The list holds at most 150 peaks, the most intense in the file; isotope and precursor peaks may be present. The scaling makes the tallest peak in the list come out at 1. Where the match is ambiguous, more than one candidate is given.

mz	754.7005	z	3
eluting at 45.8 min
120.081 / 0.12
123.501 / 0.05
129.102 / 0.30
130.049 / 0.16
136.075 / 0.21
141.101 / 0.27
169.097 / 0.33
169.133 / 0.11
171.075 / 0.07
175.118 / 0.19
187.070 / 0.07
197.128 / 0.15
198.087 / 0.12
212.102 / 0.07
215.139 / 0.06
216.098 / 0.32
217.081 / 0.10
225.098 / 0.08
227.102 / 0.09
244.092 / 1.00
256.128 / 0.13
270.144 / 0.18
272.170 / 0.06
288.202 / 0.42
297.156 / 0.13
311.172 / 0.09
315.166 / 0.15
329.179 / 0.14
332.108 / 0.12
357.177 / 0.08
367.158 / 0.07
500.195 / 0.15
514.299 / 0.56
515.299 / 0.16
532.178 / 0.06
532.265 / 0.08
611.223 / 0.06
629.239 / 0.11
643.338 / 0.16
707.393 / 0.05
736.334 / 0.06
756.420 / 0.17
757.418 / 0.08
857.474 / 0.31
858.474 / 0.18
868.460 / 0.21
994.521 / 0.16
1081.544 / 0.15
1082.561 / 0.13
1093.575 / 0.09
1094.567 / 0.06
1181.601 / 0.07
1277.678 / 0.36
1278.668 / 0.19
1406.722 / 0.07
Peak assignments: 244.09: b(3), 514.30: y(4), 288.20: y(2), 1277.68: y(11), 169.10: internal-PA, 216.10: a(3), 857.47: y(7), 141.10: internal-PA-CO, 175.12: y(1), 858.47: y(7) isotope, 756.42: y(6), 515.30: y(4) isotope, 994.52: y(8), 643.34: y(5), 197.13: internal-PV, 500.20: internal-PASED, 1081.54: y(9), 329.18: a(4), 256.13: internal-PAS, 332.11: internal-SED, 169.13: internal-PV-CO, 629.24: internal-PASEDE, 217.08: internal-SE, 227.10: internal-EP, 225.10: internal-SH, 757.42: y(6) isotope, 357.18: b(4), 187.07: internal-GE, 1406.72: y(12), 215.14: internal-TI
What it could be: {"GGEIPASEDEPVSHTIEPELR": "99%"}
Intensity explained: 69%
Bond coverage: 12 of 20
Observed mass: 2261.080 Da
Stretches of unproven order: G1-E3, P5-D9, P11-V12, P18-E19

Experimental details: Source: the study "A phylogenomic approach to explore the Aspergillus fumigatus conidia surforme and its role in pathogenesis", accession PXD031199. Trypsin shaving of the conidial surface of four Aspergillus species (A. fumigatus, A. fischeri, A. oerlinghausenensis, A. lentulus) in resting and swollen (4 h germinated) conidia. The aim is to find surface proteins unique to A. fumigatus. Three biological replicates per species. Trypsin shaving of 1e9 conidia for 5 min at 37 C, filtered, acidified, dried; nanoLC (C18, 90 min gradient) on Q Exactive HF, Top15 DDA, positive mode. Conditions of this sample: material: conidial surface peptides (trypsin shaving); medium: potato dextrose agar. The peptides come from proteins digested with trypsin. Tandem mass spectra were obtained on Q Exactive HF.